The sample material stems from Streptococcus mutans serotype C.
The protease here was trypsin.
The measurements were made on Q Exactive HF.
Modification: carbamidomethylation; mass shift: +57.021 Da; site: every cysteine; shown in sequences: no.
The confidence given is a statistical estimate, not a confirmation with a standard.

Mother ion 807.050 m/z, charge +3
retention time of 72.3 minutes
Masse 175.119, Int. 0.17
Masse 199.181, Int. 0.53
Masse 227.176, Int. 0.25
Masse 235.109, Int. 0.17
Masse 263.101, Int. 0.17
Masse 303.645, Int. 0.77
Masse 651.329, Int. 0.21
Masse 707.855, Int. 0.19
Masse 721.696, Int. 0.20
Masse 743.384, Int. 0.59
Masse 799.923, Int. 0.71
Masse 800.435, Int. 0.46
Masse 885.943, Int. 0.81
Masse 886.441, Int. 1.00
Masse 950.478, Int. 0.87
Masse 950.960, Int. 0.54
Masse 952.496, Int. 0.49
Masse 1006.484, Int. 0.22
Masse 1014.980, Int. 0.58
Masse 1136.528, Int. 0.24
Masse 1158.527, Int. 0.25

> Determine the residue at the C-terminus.
Arginine, i.e. R.

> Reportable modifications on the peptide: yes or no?
No, none to report.

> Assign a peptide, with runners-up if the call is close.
{"FDQEEGDIALSNMPEINANRR": "99%"}

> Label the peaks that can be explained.
175.119 is y1, 235.109 is a2, 263.101 is b2, 651.329 is y11^2, 707.855 is y12^2, 743.384 is y13^2, 799.923 is y14^2, 885.943 is y16^2, 886.441 is y16^2 13C, 950.478 is y17^2, 952.496 is y8-17, 1006.484 is y18-17^2, 1014.980 is y18^2, 1136.528 is y20^2